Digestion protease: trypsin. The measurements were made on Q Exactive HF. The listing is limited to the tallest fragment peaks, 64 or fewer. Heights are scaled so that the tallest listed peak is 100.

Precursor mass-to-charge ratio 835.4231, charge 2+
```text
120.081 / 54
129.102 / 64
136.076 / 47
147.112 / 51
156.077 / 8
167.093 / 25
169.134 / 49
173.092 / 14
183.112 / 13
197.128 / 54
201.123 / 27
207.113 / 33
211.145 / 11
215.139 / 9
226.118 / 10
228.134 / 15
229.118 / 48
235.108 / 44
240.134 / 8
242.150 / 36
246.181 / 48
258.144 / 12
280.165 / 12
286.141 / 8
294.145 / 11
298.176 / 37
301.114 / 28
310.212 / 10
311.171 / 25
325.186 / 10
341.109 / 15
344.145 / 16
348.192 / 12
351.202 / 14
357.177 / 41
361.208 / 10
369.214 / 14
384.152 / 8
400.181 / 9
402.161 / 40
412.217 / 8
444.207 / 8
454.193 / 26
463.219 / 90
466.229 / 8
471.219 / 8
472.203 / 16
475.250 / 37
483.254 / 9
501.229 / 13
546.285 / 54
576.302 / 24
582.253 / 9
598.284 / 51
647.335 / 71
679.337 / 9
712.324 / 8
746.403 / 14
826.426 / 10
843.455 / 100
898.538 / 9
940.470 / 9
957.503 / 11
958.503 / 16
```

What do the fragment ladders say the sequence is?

Precursor at m/z 835.4231 and 2+, hence neutral mass 1668.832 Da.

y series | from C-terminus | start H2O + H+ (19.018):
y1 147.112: +128.094 = K
y2 246.181: +99.069 = V
y3 361.208: +115.027 = D
y4 475.250: +114.042 = N
y5 546.285: +71.035 = A
y6 647.335: +101.050 = T
y7 746.403: +99.068 = V
y8 843.455: +97.052 = P
y9 957.503: +114.048 = N
Last y ion to whole peptide (MH+): 712.34 = residues not identified by this step

Reading from the N-terminal end, the b series starts at a proton (1.007):
b 242.150: +241.143 = maybe L/I + Q; order not shown
b 357.177: +115.027 = D
b 472.203: +115.026 = D

From b 472.203, y 957.503 and the neutral mass: 241.14 = maybe L/I + Q; order not shown

The steps fix {241.143}DD{241.14}NPVTANDVK, where a mass stands for residues that they leave open.

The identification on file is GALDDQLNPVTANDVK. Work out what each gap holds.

241.143 = GAL (calculated 241.143)
241.14 = QL (calculated 241.143)
The peptide's calculated mass is 1668.832 Da.

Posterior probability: 99%
Matched peaks:
y1-H2O	129.102
y1	147.112
b3	242.150
y2	246.181
internal-PVT-H2O	280.165
internal-PVT	298.176
internal-AND	301.114
internal-NPV	311.171
internal-LNP	325.186
internal-LDD	344.145
b4	357.177
y3	361.208
internal-PVTA	369.214
internal-ANDV	400.181
internal-TAND	402.161
internal-NPVT	412.217
a5	444.207
b5-H2O	454.193
internal-DQLN	471.219
b5	472.203
y4	475.250
internal-PVTAN	483.254
y5	546.285
b6-H2O	582.253
internal-PVTAND	598.284
y6	647.335
y7	746.403
y8	843.455
y9-NH3	940.470
y9	957.503